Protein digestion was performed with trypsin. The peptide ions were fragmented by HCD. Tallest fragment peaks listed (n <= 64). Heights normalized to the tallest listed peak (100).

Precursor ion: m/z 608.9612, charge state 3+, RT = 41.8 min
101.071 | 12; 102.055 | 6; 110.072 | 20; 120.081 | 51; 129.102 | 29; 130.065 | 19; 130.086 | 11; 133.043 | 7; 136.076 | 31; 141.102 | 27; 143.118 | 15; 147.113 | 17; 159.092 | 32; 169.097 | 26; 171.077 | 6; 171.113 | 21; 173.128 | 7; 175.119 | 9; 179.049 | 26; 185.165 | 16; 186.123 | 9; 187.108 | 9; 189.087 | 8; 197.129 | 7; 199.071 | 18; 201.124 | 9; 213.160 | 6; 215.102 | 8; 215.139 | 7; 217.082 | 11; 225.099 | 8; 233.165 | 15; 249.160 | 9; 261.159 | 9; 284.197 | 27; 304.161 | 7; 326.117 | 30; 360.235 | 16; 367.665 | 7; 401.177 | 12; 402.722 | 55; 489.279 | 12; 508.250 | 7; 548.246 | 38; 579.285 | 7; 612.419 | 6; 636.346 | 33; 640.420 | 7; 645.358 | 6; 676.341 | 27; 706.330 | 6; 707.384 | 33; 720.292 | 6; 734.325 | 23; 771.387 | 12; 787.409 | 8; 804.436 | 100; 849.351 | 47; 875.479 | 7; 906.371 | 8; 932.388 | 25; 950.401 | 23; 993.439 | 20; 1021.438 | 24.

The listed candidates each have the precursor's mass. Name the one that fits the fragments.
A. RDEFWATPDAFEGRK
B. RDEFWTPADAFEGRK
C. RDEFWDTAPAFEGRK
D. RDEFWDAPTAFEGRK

Answer: C
Matches (b and y ions) = 9 for A, 9 for B, 15 for C and 10 for D.

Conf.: 99%
Marked peaks:
  147.113 y1
  360.235 y3
  489.279 y4
  636.346 y5
  707.384 y6
  804.436 y7
  402.722 y7^2
  875.479 y8
  401.177 b3
  548.246 b4
  734.325 b5
  367.665 b5^2
  849.351 b6
  950.401 b7
  1021.438 b8
  129.102 y1-H2O
  130.086 y1-NH3
  787.409 y7-NH3
  932.388 b7-H2O
  706.330 a5
  993.439 a8
  141.102 int AP-CO
  169.097 int AP
  189.087 int DT-CO
  199.071 int DT-H2O
  217.082 int DT
  102.055 immonium E
  120.081 immonium F
  159.092 immonium W